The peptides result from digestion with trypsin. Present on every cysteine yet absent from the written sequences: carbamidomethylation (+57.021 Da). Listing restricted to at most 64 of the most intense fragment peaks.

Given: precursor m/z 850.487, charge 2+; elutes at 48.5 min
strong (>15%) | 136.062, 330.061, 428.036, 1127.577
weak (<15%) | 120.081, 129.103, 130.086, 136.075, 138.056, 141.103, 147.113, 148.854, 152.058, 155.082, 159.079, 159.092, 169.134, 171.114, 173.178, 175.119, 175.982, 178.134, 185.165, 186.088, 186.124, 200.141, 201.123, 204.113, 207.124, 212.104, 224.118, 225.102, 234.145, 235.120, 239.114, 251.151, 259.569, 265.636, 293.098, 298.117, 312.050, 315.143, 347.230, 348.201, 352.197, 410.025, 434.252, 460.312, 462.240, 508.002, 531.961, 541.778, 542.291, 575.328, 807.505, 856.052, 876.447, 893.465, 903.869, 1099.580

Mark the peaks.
[(147.113, "y1"), (234.145, "y2"), (347.230, "y3"), (460.312, "y4"), (807.505, "y7"), (315.143, "b2"), (893.465, "b7"), (1127.577, "b9"), (129.103, "y1-H2O"), (130.086, "y1-NH3"), (298.117, "b2-NH3"), (1099.580, "a9"), (159.092, "imm. W")]

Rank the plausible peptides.
WQTHLINPHIILSK
Probability correct: 99%

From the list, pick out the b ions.
b2, b7 and b9.

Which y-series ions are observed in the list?
y1, y2, y3, y4 and y7.

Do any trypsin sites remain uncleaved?
Missed cleavages: none.

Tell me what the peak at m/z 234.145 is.
The annotation at m/z 234.145 is y2, which stands for the last 2 residues (SK), charge 1+.